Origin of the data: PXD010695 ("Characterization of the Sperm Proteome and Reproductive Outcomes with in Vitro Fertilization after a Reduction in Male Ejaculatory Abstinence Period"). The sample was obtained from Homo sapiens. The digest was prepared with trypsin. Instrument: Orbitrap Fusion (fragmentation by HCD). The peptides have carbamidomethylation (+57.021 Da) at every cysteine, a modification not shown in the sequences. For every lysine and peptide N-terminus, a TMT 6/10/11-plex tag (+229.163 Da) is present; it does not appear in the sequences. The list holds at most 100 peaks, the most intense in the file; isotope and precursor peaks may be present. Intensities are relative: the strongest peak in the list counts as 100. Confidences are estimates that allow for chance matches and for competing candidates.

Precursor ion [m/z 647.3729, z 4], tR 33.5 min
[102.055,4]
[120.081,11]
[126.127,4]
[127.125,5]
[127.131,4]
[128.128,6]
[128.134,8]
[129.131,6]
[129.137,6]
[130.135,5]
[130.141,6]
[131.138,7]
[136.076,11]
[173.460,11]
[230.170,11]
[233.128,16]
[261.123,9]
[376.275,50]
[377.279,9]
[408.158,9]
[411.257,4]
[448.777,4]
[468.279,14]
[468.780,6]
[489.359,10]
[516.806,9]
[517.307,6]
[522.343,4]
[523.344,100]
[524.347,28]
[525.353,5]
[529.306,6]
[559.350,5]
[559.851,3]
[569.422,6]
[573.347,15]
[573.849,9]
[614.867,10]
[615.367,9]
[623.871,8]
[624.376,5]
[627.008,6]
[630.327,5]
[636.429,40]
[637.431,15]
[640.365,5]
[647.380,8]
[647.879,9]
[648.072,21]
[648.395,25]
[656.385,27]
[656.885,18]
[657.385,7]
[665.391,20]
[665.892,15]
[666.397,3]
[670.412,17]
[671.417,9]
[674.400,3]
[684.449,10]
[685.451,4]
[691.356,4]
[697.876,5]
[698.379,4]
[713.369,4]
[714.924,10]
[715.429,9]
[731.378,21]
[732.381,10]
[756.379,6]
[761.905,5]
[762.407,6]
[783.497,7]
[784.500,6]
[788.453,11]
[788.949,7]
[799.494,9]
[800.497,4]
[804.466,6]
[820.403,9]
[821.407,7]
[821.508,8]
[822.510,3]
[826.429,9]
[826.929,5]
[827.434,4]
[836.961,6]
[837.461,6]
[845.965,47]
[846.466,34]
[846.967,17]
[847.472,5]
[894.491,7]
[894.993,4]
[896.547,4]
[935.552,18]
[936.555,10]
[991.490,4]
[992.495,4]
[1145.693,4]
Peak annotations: 376.275 y1+; 523.344 y2+; 636.429 y3+; 799.494 y4+; 896.547 y5+; 448.777 y5++; 569.422 b3+; 684.449 b4+; 821.508 b5+; 411.257 b5++; 935.552 b6+; 468.279 b6++; 516.806 b7++; 1145.693 b8+; 573.347 b8++; 623.871 b9++; 674.400 b10++; 788.453 b12++; 845.965 b13++; 894.491 b14++; 614.867 b9-H2O++; 665.391 b10-H2O++; 714.924 b11-H2O++; 836.961 b13-H2O++; 233.128 PY-CO internal; 261.123 PY internal; 102.055 E immonium; 120.081 F immonium; 136.076 Y immonium; 230.170 intact tag; 126.127 tag reporter; 127.125 tag reporter; 127.131 tag reporter; 128.128 tag reporter; 128.134 tag reporter; 129.131 tag reporter; 129.137 tag reporter; 130.135 tag reporter; 130.141 tag reporter; 131.138 tag reporter; 377.279 y1+ isotope; 468.780 b6++ isotope; 517.307 b7++ isotope; 524.347 y2+ isotope; 525.353 y2+ 2nd isotope; 573.849 b8++ isotope; 615.367 b9-H2O++ isotope; 624.376 b9++ isotope; 637.431 y3+ isotope; 665.892 b10-H2O++ isotope; 666.397 b10-H2O++ 2nd isotope; 685.451 b4+ isotope; 715.429 b11-H2O++ isotope; 788.949 b12++ isotope; 800.497 y4+ isotope; 822.510 b5+ isotope; 837.461 b13-H2O++ isotope; 846.466 b13++ isotope; 846.967 b13++ 2nd isotope; 847.472 b13++ 3rd isotope; 894.993 b14++ isotope; 936.555 b6+ isotope
Shortlist:
- LILN[Deamidated]HNPLTTVEDPYLFK | 0.99
PTMs: deamidation on N4; Order not fixed by the main ion series: L1-L3, V11-E12